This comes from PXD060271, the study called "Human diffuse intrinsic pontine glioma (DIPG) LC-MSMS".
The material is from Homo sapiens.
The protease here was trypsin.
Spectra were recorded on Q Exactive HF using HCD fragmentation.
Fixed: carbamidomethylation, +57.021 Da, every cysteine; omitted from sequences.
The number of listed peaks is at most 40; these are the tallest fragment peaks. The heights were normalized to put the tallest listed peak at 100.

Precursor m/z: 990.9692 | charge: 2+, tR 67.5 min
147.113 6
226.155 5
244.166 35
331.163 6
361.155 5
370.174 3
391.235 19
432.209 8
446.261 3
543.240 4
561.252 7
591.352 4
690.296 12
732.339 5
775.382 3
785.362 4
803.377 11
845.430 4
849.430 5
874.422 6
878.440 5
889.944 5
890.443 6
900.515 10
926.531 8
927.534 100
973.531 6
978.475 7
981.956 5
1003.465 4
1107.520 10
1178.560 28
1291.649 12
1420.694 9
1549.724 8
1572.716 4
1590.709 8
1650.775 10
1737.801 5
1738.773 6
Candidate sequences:
* SDKTEEIAEEEETVFPK: secure, 99%
Calculated mass: 1979.9211 Da; Error: +1.4 ppm; From protein: Nucleolar RNA helicase 2 (DDX21, Q9NR30); Protein positions: 38-54; Organism: Homo sapiens; Precursor neutral mass: 1979.924 Da; Order taken from the database: S1-D2, T13-V14
Fragment ions: 147.113 y1, 226.155 y2-H2O, 244.166 y2, 331.163 b3, 391.235 y3, 432.209 b4, 543.240 b5-H2O, 561.252 b5, 591.352 y5, 690.296 b6, 775.382 y13²⁺, 785.362 b7-H2O, 803.377 b7, 849.430 y7, 874.422 b8, 889.944 y15²⁺, 890.443 y15²⁺ 13C, 978.475 y8, 981.956 parent-H2O²⁺, 1003.465 b9, 1107.520 y9, 1178.560 y10, 1291.649 y11, 1420.694 y12, 1549.724 y13, 1572.716 b14-H2O, 1590.709 b14, 1650.775 y14, 1737.801 b15